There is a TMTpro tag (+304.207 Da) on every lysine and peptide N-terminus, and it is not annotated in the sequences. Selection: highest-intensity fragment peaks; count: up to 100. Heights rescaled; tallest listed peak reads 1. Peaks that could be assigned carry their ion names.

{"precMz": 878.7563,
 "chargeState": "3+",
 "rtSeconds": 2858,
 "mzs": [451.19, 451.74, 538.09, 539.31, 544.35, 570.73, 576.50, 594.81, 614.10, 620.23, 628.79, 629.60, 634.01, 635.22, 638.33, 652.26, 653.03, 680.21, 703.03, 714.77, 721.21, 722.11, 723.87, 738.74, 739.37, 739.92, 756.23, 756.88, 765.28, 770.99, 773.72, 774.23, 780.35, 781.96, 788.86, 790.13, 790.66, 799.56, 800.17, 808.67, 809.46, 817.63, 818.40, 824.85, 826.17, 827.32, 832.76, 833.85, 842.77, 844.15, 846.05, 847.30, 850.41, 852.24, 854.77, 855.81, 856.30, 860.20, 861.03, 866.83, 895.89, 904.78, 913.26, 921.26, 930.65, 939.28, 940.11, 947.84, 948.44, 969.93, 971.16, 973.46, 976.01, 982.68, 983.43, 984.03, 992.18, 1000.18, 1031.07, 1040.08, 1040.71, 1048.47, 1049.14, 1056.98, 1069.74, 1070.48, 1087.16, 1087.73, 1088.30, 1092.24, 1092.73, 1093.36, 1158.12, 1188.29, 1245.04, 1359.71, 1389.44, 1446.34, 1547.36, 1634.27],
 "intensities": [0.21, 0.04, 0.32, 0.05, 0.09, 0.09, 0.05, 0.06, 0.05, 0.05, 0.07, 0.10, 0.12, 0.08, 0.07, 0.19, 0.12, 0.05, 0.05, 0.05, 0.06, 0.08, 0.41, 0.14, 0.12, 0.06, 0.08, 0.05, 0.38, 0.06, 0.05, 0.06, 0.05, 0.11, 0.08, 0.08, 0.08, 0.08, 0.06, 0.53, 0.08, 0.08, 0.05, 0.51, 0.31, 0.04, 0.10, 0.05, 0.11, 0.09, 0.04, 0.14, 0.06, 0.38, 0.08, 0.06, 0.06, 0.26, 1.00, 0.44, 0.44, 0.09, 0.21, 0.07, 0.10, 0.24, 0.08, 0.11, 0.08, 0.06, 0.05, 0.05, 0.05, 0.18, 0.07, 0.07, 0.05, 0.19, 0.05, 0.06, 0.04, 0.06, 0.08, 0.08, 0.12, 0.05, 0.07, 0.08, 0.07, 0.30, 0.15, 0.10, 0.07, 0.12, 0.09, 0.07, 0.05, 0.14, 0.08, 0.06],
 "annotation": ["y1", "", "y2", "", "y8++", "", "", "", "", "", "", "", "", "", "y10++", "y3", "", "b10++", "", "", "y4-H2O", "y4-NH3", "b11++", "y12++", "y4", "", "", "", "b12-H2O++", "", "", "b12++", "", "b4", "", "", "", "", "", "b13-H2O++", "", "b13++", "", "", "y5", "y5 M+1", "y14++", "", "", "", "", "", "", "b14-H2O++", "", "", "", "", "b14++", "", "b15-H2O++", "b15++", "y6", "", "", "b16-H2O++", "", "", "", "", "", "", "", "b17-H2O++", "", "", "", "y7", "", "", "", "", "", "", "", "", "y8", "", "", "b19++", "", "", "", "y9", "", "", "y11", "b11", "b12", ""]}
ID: DTFNTSSTSNSTSSSSSNSK (prob. 0.99)
Error: -3.0 ppm | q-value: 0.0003 | Observed mass: 2633.247 Da

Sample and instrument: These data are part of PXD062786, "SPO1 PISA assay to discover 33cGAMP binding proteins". The biological material was derived from Bacillus phage SPO1. Sample details: material: phage-infected cell lysate; extract: soluble protein after heat treatment (PISA); multiplexed conditions: buffer control, 3′3′-cGAMP 200 µM, 3′3′-cGG 200 µM; heat gradient 48–58 °C. Proteins were cut into peptides with trypsin. Mass spectrometer Orbitrap Eclipse, fragmentation CID. Fragments were measured at unit resolution, so match them within 0.5 m/z.